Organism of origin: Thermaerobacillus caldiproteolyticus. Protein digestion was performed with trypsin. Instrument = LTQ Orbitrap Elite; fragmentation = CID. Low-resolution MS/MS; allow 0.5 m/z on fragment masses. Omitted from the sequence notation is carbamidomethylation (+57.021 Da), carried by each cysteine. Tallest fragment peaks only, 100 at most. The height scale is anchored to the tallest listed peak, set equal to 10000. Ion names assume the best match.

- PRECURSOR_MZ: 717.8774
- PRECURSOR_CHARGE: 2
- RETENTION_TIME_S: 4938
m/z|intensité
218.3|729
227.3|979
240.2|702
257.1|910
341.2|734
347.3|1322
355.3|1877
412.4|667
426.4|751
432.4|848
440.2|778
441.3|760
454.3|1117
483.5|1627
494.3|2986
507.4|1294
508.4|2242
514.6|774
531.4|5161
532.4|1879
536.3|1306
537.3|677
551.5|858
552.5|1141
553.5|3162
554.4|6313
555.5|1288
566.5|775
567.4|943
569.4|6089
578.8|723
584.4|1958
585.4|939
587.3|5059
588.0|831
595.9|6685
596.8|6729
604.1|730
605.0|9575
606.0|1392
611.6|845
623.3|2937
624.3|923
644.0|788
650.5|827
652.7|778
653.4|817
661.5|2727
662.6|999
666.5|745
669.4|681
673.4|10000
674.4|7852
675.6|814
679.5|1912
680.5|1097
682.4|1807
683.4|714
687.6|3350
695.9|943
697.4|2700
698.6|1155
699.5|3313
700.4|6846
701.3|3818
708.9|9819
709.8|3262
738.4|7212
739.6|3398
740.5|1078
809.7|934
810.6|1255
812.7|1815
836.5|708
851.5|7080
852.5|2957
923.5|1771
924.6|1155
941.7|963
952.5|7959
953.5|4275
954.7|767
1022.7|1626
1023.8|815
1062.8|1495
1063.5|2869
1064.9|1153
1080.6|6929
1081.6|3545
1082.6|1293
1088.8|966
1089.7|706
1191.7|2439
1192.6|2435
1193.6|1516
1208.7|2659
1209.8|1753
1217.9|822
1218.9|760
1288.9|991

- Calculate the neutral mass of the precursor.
  M = (m/z − 1.00728) × 2 = 1433.740 Da.

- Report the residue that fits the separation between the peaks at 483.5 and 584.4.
  Observed difference: 100.9. Matching residue: threonine (T). Residue mass: 101.0.

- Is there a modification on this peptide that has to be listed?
  No.

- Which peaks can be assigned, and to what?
  218.3 y2
227.3 b2
347.3 y3
355.3 b3
426.4 y7++
483.5 b4
494.3 y4
566.5 b5-H2O
567.4 b5-NH3
584.4 b5
585.4 b5 isotope
605.0 y10++
623.3 y5
624.3 y5 isotope
661.5 y11++
669.4 a6
679.5 b6-H2O
680.5 b6-H2O isotope
697.4 b6
698.6 b6 isotope
708.9 parent-H2O++
738.4 y6
739.6 y6 isotope
851.5 y7
852.5 y7 isotope
923.5 b8-H2O
924.6 b8-H2O isotope
941.7 b8
952.5 y8
953.5 y8 isotope
1063.5 y9-NH3
1080.6 y9
1081.6 y9 isotope
1208.7 y10
1209.8 y10 isotope

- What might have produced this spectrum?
    LLQQTLDEFEAK, probability 0.99

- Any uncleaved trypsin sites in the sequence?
  No missed cleavages.

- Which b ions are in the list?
  b2, b3, b4, b5, b6 and b8.

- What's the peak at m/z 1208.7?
  You are looking at y10 at m/z 1208.7, which corresponds to the last 10 residues (QQTLDEFEAK), charge 1+.